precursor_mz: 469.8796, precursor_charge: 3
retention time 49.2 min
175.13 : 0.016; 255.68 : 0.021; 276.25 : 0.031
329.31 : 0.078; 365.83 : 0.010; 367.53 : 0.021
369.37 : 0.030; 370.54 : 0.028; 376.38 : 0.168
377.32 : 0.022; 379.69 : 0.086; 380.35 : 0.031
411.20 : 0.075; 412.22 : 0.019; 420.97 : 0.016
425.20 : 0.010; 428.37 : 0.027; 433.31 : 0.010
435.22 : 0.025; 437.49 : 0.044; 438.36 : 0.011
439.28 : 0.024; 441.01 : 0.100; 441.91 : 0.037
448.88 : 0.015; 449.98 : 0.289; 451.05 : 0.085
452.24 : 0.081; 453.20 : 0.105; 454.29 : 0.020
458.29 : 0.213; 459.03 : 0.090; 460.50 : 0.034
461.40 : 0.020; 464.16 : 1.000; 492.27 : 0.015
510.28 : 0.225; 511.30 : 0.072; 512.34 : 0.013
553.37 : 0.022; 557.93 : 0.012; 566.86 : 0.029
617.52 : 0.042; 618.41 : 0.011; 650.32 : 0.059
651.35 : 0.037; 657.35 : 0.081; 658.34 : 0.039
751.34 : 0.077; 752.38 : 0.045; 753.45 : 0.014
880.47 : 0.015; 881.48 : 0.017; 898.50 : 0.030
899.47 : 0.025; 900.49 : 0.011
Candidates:
1) HSDAVFTD(-18.01)NYTR [0.65]
2) HSDAVFT(-18.01)DNYTR [0.20]
These differ only in where the modification sits.
Assigned peaks under the best match: 255.68 [b5^2]; 276.25 [y2]; 329.31 [b6^2]; 376.38 [y6^2]; 379.69 [b7^2]; 411.20 [b4]; 412.22 [b4 iso1]; 428.37 [b8^2]; 439.28 [y3]; 441.01 [y7-H2O^2]; 449.98 [y7^2]; 464.16 [p-H2O^3]; 510.28 [b5]; 511.30 [b5 iso1]; 553.37 [y4]; 566.86 [b10^2]; 617.52 [b11^2]; 650.32 [y5]; 657.35 [b6]; 658.34 [b6 iso1]; 751.34 [y6]; 752.38 [y6 iso1]; 898.50 [y7]

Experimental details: The specimen is from Homo sapiens. The protein sample was treated with trypsin for digestion. Mass spectrometer: Orbitrap Fusion. Low-resolution MS/MS; allow 0.5 m/z on fragment masses.